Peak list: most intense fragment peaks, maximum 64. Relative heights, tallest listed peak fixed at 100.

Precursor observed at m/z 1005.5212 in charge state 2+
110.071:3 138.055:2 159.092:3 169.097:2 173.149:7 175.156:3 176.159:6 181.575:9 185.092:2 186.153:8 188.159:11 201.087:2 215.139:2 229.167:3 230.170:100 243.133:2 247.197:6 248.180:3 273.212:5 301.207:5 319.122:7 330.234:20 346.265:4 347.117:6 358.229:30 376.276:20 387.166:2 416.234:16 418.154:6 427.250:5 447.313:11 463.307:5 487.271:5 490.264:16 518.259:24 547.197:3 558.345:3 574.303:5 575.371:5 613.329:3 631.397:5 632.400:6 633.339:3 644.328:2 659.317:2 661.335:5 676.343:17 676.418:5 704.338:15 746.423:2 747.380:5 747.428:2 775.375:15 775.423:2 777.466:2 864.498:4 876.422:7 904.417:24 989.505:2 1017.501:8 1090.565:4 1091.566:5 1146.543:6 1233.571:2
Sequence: [TMT6plex]-QC[Carbamidomethyl]WAELESTTQAK[TMT6plex]
Match probability: 99%
Next best: none
Modifications: a TMT 6/10/11-plex tag on the N-terminus, carbamidomethylation on C2 and a TMT 6/10/11-plex tag on K13 | Elemental formula: C81[13C]8H142N20[15N]2O28S | Calculated monoisotopic mass: 2009.0294 Da | Precursor error: -0.8 ppm | Share of listed intensity explained: 71% | Bond coverage: 12 of 12 | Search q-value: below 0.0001 | Organism: Mus musculus | Precursor neutral mass: 2009.028 Da | Order not fixed by the main ion series: none
Peak labels:
110.071 3 ?
138.055 2 ?
159.092 3 immonium W
169.097 2 ?
173.149 7 ?
175.156 3 ?
176.159 6 ?
181.575 9 ?
185.092 2 ?
186.153 8 ?
188.159 11 ?
201.087 2 int AE
215.139 2 int EL-CO
229.167 3 ?
230.170 100 whole tag
243.133 2 int EL
247.197 6 ?
248.180 3 ?
273.212 5 ?
301.207 5 ?
319.122 7 int C[Carbamidomethyl]W-CO
330.234 20 a1
346.265 4 ?
347.117 6 int C[Carbamidomethyl]W
358.229 30 b1
376.276 20 y1
387.166 2 int WAE
416.234 16 ?
418.154 6 int C[Carbamidomethyl]WA
427.250 5 ?
447.313 11 y2
463.307 5 ?
487.271 5 ?
490.264 16 a2
518.259 24 b2
547.197 3 int C[Carbamidomethyl]WAE
558.345 3 y3-NH3
574.303 5 ?
575.371 5 y3
613.329 3 ?
631.397 5 ?
632.400 6 ?
633.339 3 ?
644.328 2 ?
659.317 2 ?
661.335 5 ?
676.343 17 a3
676.418 5 y4
704.338 15 b3
746.423 2 ?
747.380 5 a4
747.428 2 ?
775.375 15 b4
775.423 2 ?
777.466 2 y5
864.498 4 y6
876.422 7 a5
904.417 24 b5
989.505 2 a6
1017.501 8 b6
1090.565 4 ?
1091.566 5 ?
1146.543 6 b7
1233.571 2 b8
Probably co-isolated: [TMT6plex]-ADASSLTVDVTSPASK[TMT6plex]/2 at m/z 1004.05, with b2 416.234, y2 463.307, b3 487.271, b4 574.303, y4 631.397, b5 661.335

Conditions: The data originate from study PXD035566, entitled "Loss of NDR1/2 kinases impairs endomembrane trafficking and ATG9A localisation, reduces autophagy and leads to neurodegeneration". Sample origin: Mus musculus. Recorded for this sample: strain: C57BL/6J background; material: hippocampus; time: postnatal day 20; extract: total proteome (phospho-enrichment flow-through), high-pH reversed-phase fraction; tmt mix: 5 control and 5 Ndr1/2 double knockout hippocampi; fraction: high-pH fraction 4. Peptides were generated by digestion with trypsin. Setup: Orbitrap Eclipse, HCD.